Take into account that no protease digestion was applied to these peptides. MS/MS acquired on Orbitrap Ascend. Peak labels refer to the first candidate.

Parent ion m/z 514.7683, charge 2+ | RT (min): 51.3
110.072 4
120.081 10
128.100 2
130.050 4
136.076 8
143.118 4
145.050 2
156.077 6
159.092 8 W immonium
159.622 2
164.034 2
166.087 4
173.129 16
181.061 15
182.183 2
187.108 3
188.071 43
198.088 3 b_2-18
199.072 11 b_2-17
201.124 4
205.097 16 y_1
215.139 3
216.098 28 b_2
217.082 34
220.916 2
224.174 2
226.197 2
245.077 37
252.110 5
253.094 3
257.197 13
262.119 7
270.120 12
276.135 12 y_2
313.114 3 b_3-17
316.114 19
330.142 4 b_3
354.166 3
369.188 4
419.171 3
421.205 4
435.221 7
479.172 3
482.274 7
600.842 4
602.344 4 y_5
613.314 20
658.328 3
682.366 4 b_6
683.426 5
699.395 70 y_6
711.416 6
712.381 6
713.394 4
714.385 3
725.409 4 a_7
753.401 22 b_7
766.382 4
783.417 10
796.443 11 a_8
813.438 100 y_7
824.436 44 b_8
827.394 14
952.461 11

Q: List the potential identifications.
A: SQNPRVAAW, 99%
Likely interfering peptide: DEAVMLVNH (2+, m/z 514.25): y_1 (156.077), b_2 (245.077), y_2 (270.120), b_3 (316.114), y_3 (369.188), y_4 (482.274), y_5 (613.314), y_6 (712.381), y_7 (783.417)